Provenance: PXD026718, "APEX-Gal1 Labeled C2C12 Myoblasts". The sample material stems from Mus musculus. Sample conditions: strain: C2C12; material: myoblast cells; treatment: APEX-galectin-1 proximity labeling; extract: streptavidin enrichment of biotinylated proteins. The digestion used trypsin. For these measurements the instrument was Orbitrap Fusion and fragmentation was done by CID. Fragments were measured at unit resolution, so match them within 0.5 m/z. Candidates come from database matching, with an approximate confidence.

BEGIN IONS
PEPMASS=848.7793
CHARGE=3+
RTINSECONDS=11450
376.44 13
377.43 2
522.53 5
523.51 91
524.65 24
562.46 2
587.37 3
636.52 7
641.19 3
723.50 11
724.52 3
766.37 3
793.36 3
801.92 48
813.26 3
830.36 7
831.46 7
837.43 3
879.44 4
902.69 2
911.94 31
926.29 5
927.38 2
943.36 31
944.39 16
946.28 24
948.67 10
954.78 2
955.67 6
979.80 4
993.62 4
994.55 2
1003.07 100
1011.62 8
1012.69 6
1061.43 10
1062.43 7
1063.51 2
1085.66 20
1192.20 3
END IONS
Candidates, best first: {"QMDLVNEIPFTYEQLSIFK[TMT6plex]": "90%"}
Modified residues: a TMT 6/10/11-plex tag on K19
Monoisotopic mass: 2543.3185 Da
Precursor error: -0.9 ppm
Explained intensity: 54%
Organism: Mus musculus
Neutral mass: 2543.316 Da
Ions assigned: 523.51 y2+, 801.92 y11++, 943.36 b8+, 524.65 y2+ iso1, 946.28 b16-H2O++, 944.39 b8+ iso1, 376.44 y1+, 723.50 y4+, 1011.62 b17++, 636.52 y3+, 830.36 b7+, 979.80 y14++, 724.52 y4+ iso1, 587.37 b5+, 377.43 y1+ iso1